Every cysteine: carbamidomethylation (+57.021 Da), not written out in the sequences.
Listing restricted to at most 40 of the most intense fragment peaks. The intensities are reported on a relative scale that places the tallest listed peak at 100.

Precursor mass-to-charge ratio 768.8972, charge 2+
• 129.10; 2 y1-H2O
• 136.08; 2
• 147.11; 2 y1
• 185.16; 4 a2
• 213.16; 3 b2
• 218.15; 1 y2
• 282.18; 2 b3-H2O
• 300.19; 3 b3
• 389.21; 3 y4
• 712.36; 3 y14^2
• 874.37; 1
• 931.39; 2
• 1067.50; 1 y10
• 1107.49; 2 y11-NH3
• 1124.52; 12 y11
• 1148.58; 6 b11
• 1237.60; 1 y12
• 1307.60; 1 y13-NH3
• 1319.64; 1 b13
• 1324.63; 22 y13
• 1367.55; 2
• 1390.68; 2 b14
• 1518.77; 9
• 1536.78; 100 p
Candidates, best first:
1) LVSIGAEEIVDGNAK and a sodium ion in place of a proton (+21.982 Da), position not fixed by the fragments - good
From protein: Alpha-actinin-4 (ACTN4, O43707) | Protein positions: 126-140 | Neutral mass: 1535.780 Da

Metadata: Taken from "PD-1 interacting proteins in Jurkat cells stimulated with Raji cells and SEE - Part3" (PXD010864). Species sampled: Homo sapiens. Experimental condition: strain: Jurkat T cells with Raji B cells; material: cell lysate; extract: Strep-Tactin affinity purification of PD-1 complexes. The peptides come from proteins digested with trypsin. Data were collected on Orbitrap Fusion Lumos. Fragments with a clear isotope pattern were recalculated as singly charged ions.